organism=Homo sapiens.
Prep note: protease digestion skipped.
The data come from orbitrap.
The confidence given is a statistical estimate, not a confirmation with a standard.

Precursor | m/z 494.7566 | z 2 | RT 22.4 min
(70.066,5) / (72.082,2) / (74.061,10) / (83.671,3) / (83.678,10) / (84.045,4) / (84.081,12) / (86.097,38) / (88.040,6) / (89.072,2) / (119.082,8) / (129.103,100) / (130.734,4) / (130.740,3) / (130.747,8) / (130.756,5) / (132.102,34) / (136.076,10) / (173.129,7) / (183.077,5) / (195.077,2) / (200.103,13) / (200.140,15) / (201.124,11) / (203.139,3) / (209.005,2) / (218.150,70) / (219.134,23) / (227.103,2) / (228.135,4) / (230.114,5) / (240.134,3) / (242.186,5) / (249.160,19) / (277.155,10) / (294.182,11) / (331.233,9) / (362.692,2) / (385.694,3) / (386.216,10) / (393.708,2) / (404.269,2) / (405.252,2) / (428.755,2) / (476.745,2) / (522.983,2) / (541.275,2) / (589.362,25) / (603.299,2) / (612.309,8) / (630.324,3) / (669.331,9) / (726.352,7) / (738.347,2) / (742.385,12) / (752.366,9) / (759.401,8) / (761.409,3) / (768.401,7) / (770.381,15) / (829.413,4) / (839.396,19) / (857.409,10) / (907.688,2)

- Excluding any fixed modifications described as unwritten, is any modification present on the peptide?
  No, none.

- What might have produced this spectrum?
  TQRPEGTSL
Estimated confidence: 0.99

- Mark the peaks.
  70.066 is immonium P; 74.061 is a_1; 84.045 is immonium E-H2O; 86.097 is immonium L/I; 132.102 is y_1; 201.124 is y_2-H2O; 219.134 is y_2; 230.114 is b_2; 385.694 is b_7++; 386.216 is b_3; 603.299 is y_6; 612.309 is b_5; 669.331 is b_6; 742.385 is a_7; 752.366 is b_7-H2O; 759.401 is y_7; 770.381 is b_7; 829.413 is a_8; 839.396 is b_8-H2O; 857.409 is b_8

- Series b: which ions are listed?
  b2, b3, b5, b6, b7 and b8.

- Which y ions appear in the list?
  y1, y2, y6 and y7.

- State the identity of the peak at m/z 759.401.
  The peak at m/z 759.401 belongs to y_7, i.e. the last 7 residues (RPEGTSL), charge 1+.